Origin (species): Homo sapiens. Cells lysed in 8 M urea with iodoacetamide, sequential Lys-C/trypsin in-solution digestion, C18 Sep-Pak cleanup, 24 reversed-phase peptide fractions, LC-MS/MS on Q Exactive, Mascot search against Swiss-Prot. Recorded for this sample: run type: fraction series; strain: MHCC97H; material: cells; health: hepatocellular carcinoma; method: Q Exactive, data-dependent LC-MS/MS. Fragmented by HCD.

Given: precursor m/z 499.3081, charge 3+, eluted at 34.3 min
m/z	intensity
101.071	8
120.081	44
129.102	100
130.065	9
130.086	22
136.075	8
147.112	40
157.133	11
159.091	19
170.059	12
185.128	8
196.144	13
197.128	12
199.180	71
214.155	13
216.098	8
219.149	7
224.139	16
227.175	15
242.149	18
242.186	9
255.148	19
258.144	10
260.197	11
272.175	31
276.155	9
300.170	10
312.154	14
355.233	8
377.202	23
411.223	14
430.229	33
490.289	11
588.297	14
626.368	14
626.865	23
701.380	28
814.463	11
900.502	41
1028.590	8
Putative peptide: IIQLKPDVVITEK
Certainty: very strong, 99%
Calculated monoisotopic mass: 1494.9021 Da
Mass error: +0.2 ppm
Precursor neutral mass: 1494.902 Da
Order taken from the database: P6-V9
Explained peaks: y1 +K at 147.112; y2 +E at 276.155; y3 +T at 377.202; y4 +I at 490.289; y8 at 900.502; y9 +K at 1028.590; b2 +II at 227.175; b3 +Q at 355.233; y1-H2O at 129.102; y1-NH3 at 130.086; y2-H2O at 258.144; y11-H2O++ at 626.368; y11-NH3++ at 626.865; a2 at 199.180; internal-PDV at 312.154; internal-PDVV at 411.223; immonium Q at 101.071